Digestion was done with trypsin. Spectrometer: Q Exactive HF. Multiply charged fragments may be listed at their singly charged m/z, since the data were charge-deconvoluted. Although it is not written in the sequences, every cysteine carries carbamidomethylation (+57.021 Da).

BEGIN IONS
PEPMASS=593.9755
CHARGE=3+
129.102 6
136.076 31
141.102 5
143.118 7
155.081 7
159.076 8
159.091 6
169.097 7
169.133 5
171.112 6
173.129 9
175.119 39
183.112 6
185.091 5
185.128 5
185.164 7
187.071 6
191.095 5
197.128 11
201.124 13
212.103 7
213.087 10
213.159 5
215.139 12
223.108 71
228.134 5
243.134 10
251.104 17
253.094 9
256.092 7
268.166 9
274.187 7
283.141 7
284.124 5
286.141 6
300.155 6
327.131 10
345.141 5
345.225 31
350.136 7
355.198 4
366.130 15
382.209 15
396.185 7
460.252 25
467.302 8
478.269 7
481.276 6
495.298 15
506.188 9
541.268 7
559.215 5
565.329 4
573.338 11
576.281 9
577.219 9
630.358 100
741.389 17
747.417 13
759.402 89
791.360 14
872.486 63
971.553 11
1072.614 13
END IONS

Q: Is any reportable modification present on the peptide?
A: No reportable modification.

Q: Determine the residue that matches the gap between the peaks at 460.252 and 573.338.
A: Delta = 113.086; match: leucine or isoleucine (L/I) (residue mass 113.084).

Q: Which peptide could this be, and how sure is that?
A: SYDASAITVLEGLDAVR
Estimated confidence: confident, 99%

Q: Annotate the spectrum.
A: y1 = 175.119, y2 = 274.187, y3 = 345.225, y4 = 460.252, y5 = 573.338, y6 = 630.358, y7 = 759.402, y8 = 872.486, y9 = 971.553, b2 = 251.104, b3 = 366.130, y7-18 = 741.389, b5-18 = 506.188, b8-18 = 791.360, a2 = 223.108, int(GL-28) = 143.118, int(AS) = 159.076, int(GL) = 171.112, int(TV-28) = 173.129, int(TV-18) = 183.112, int(AI) = 185.128, int(VL-28) = 185.164, int(DA) = 187.071, int(IT-18) = 197.128, int(TV) = 201.124, int(VL) = 213.159, int(IT) = 215.139, int(LE) = 243.134, int(GLD) = 286.141, int(LEG) = 300.155, int(DASA) = 345.141, int(YDA) = 350.136, Y immonium = 136.076

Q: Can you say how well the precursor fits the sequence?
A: The deviation from the calculated m/z of 593.9756 is -0.2 ppm.

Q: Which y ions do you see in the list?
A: y1, y2, y3, y4, y5, y6, y7, y8 and y9.

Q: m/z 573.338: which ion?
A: m/z 573.338 represents y5, namely the last 5 residues (LDAVR), charge 1+.

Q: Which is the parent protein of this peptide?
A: DNA gyrase subunit B (gyrBR2, A0ABY3Z3I6), residues 40 to 56.